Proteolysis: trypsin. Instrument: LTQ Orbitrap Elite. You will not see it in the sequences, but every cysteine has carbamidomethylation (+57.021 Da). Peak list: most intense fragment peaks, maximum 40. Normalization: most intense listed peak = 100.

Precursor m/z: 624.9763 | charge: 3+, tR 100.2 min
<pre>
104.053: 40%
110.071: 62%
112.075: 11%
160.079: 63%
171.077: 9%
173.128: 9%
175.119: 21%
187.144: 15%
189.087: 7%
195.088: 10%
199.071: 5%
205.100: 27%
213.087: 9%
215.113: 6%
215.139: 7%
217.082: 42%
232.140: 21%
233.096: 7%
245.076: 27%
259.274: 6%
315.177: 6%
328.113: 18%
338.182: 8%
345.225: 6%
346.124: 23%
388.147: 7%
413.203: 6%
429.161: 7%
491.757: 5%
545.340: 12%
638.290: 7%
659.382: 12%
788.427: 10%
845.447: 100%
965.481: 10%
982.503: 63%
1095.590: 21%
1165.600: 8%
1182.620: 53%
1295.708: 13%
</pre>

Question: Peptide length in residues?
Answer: 17 amino acid residues.

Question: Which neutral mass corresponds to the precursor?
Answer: 1871.907 Da, from (m/z − 1.00728) × 3.

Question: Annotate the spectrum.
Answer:
y1+ +R 175.12
y2+ +G 232.14
y3+ +I 345.23
y5+ +SL 545.34
y6+ +N 659.38
y7+ +E 788.43
y8+ +G 845.45
y9+ +H 982.50
y9++ 491.76
y10+ +L 1095.59
y11+ +S 1182.62
y12+ +I 1295.71
b2+ +MT 233.10
y2-NH3+ 215.11
y9-NH3+ 965.48
y11-NH3+ 1165.60
a2+ 205.10
internal TI-CO 187.14
internal TD-CO 189.09
internal HG 195.09
internal TD-H2O 199.07
internal TI 215.14
internal TD 217.08
internal DE 245.08
internal TDE-H2O 328.11
internal SLH 338.18
internal TDE 346.12
internal GENS 388.15
imm. M 104.05
imm. H 110.07

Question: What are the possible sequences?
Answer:
#1 MTDETISLHGENSLIGR | confident, 99%

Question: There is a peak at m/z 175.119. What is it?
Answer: m/z 175.119 corresponds to y1+, i.e. the last residue (R), charge 1+.